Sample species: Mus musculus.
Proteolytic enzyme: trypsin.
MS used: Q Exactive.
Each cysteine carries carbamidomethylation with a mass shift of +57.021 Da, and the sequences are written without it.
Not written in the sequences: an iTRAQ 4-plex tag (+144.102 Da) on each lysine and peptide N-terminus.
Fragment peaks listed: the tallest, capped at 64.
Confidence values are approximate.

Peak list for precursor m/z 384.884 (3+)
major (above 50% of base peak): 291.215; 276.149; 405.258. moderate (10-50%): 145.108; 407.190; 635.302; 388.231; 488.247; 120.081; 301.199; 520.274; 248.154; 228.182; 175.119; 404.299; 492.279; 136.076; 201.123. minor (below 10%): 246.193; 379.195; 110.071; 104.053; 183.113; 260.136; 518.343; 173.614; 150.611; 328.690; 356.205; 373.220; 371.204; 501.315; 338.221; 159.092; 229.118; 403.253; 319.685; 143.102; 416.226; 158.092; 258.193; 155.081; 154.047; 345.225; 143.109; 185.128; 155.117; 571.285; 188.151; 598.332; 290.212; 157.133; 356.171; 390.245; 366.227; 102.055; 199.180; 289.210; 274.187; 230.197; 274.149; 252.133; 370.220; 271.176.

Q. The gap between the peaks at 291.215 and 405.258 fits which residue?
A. Between the peaks lies a gap of 114.043, matching asparagine (N), for which the residue mass is 114.043.

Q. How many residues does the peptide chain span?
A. Its length is 7 residues.

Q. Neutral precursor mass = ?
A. Multiplying (m/z − 1.00728) by 3 gives a neutral mass of 1151.630 Da.

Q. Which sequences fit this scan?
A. MMLDLNK, high

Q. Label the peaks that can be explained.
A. 104.053 imm(M), 145.108 intact tag, 201.123 internal-LD-CO, 229.118 internal-LD, 248.154 a1, 274.187 y1-NH3, 276.149 b1, 291.215 y1, 379.195 a2, 388.231 y2-NH3, 405.258 y2, 407.190 b2, 492.279 a3, 501.315 y3-NH3, 518.343 y3, 520.274 b3, 635.302 b4

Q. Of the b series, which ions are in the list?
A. b1, b2, b3 and b4.

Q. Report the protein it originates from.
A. Trifunctional enzyme subunit beta, mitochondrial (Hadhb, Q99JY0), residues 183 to 189.